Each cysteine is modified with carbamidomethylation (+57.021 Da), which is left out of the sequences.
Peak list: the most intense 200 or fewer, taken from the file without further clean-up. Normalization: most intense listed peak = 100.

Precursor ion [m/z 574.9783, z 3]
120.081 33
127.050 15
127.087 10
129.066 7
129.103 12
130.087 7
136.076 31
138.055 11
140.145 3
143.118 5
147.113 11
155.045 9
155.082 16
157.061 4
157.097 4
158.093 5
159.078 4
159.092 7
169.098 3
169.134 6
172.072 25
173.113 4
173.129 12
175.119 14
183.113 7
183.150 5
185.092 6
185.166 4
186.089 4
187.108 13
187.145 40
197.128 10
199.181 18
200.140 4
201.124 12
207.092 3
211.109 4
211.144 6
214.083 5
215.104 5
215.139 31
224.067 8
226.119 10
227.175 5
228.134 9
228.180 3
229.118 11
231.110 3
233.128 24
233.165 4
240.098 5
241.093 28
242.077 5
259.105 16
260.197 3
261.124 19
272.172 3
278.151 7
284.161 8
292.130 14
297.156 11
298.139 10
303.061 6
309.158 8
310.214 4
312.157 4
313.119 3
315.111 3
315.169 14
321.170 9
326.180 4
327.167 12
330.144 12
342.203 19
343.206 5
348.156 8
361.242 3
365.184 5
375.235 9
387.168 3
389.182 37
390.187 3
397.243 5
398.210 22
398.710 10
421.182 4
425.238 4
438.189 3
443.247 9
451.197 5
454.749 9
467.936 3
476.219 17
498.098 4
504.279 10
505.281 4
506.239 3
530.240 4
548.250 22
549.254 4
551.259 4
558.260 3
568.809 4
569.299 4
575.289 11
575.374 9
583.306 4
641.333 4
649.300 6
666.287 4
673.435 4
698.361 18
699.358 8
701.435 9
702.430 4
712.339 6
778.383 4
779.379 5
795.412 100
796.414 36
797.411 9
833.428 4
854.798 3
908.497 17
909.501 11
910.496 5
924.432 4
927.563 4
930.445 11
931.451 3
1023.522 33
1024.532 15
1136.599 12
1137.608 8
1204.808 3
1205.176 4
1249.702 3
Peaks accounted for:
* 155.045 = b2-17
* 158.093 = y1-17
* 172.072 = b2
* 175.119 = y1
* 231.110 = a3
* 241.093 = b3-18
* 242.077 = b3-17
* 259.105 = b3
* 297.156 = NSL-18 internal
* 315.169 = NSL internal
* 321.170 = y5^2+
* 342.203 = LID internal
* 343.206 = LID internal isotope
* 375.235 = y3
* 398.210 = y7^2+
* 398.710 = y7^2+ isotope
* 421.182 = PGHE internal
* 454.749 = y8^2+
* 504.279 = y4
* 505.281 = y4 isotope
* 568.809 = y10^2+
* 569.299 = b6-17
* 641.333 = y5
* 698.361 = y6
* 699.358 = y6 isotope
* 778.383 = y7-17
* 795.412 = y7
* 796.414 = y7 isotope
* 797.411 = y7 2nd isotope
* 908.497 = y8
* 909.501 = y8 isotope
* 1023.522 = y9
* 1024.532 = y9 isotope
* 1136.599 = y10
* 1137.608 = y10 isotope
* 1249.702 = y11
Candidates:
#1 GNSLTLIDLPGHESLR with an M+1 precursor (fairly high)
Formula: C74H124N22O25 | Calculated monoisotopic mass: 1720.9108 Da | Share of listed intensity explained: 38% | Cleavages seen: 12 of 15 | Residues whose order the peaks leave open: G1-N2, L4-T5, S14-L15

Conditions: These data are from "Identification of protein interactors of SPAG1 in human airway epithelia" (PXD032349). The sample material stems from Homo sapiens. Cleaved with trypsin. Which instrument and fragmentation? Q Exactive HF and HCD.